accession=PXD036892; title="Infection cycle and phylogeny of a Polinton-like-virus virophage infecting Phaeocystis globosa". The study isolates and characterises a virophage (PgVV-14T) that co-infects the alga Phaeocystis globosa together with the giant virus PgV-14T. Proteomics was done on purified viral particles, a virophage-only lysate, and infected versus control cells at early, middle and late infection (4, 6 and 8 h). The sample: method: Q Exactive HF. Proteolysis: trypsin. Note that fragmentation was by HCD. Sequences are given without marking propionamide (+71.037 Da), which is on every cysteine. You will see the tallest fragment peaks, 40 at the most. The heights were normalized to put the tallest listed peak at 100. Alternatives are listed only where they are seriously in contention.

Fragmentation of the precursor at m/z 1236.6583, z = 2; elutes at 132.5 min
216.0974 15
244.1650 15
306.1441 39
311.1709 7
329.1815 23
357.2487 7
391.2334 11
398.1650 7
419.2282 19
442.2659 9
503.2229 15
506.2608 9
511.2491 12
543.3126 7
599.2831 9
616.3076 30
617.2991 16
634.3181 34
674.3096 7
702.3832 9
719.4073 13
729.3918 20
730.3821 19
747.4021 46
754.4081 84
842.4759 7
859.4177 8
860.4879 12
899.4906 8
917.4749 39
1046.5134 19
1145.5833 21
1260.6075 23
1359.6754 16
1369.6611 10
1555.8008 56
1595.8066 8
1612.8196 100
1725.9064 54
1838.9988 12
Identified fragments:
- 244.1650: y2
- 357.2487: y3
- 543.3126: y5
- 754.4081: y7
- 917.4749: y8
- 1046.5134: y9
- 1145.5833: y10
- 1260.6075: y11
- 1359.6754: y12
- 1555.8008: y14
- 1612.8196: y15
- 1725.9064: y16
- 1838.9988: y17
- 306.1441: b3
- 419.2282: b4
- 506.2608: b5
- 634.3181: b6
- 747.4021: b7
- 860.4879: b8
- 1595.8066: y15-NH3
- 616.3076: b6-H2O
- 729.3918: b7-H2O
- 730.3821: b7-NH3
- 842.4759: b8-H2O
- 899.4906: b9-H2O
- 391.2334: a4
- 719.4073: a7
- 216.0974: internal SQ
- 311.1709: internal ISQ-H2O
- 329.1815: internal ISQ
- 398.1650: internal PNGE
- 442.2659: internal ISQI
- 511.2491: internal PNGEL
Call: TGFISQIIGPVVDVEYPNGELPK
Match confidence: 0.99
Mods: none
Elemental formula: C114H178N26O35
Theoretical neutral mass: 2471.2948 Da
Mass error: +2.9 ppm
Matched intensity: 92%
Neutral mass: 2471.302 Da